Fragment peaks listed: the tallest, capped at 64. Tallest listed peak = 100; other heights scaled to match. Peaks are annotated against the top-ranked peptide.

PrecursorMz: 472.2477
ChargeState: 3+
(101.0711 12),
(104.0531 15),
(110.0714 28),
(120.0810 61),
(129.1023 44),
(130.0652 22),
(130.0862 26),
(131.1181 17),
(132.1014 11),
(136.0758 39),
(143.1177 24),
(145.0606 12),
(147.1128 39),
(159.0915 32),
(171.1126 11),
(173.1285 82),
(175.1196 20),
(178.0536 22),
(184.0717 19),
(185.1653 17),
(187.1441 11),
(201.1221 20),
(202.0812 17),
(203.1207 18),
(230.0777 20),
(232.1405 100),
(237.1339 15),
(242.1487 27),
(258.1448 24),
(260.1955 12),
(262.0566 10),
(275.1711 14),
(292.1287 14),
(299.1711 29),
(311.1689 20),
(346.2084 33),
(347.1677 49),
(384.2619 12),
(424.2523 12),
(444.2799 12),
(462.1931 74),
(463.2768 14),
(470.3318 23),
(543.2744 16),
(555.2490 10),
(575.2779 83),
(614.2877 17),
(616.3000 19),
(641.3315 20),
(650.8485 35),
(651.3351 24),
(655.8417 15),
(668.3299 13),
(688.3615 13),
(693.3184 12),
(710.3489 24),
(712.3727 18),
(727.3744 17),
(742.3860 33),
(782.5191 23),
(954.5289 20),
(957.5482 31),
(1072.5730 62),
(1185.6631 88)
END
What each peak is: 175.1196 is y1 | 232.1405 is y2 | 347.1677 is y3 | 462.1931 is y4 | 575.2779 is y5 | 688.3615 is y6 | 957.5482 is y8 | 1072.5730 is y9 | 1185.6631 is y10 | 650.8485 is y11++ | 230.0777 is b2 | 614.2877 is b5 | 727.3744 is b6 | 710.3489 is b6-NH3 | 202.0812 is a2
First choice: NDLDRILLDDGR
Assignment confidence: uncertain, 50%
Lower-ranked matches: NDLDRIILDDGR (uncertain, 50%)
The I/L forms fit the peaks equally well.

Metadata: The protease here was trypsin. These are deconvoluted peaks, so an ion of higher charge, the precursor included, can appear at its 1+ m/z.